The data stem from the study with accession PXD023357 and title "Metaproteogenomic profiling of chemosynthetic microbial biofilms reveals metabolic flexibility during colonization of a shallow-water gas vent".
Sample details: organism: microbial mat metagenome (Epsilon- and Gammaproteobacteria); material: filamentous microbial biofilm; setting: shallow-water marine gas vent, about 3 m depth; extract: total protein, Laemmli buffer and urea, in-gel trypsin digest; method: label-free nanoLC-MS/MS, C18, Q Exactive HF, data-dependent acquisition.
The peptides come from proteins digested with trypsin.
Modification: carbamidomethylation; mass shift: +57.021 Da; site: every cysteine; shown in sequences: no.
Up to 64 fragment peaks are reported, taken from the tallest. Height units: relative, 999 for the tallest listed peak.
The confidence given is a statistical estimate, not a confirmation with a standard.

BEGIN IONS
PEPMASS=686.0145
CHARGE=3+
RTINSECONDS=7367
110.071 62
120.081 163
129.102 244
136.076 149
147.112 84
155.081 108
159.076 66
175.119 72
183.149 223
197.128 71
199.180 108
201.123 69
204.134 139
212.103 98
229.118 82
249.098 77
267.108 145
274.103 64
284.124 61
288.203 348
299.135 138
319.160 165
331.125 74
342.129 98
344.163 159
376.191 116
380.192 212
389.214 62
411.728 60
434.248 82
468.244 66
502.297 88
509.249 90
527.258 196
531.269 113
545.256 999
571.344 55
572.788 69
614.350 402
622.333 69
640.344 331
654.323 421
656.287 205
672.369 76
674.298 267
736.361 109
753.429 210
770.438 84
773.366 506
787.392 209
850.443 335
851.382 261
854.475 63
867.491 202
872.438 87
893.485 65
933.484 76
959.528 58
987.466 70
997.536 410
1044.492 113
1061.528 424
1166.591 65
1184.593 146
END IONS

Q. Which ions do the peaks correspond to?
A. y1 +K = 147.112, y2 +G = 204.134, y3 +D = 319.160, y5 +PE = 545.256, y6 +E = 674.298, y7 +V = 773.366, y8 +V = 872.438, y9 +D = 987.466, y10 +G = 1044.492, b2 +EH = 267.108, b3 +I = 380.192, b4 +F = 527.258, b5 +I = 640.344, b6 +L = 753.429, b7 +T = 854.475, b11 = 1184.593, y1-H2O = 129.102, y6-H2O = 656.287, b2-H2O = 249.098, b4-H2O = 509.249, b5-H2O = 622.333, b8-H2O = 893.485, b11-H2O = 1166.591, internal TG = 159.076, internal VE-CO = 201.123, internal VE = 229.118, internal TGD = 274.103, internal GTGD = 331.125, internal PED = 342.129, Imm-H = 110.071, Imm-F = 120.081

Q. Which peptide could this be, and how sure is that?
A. EHIFILTGTGDVVEPEDGK (prob. 99%)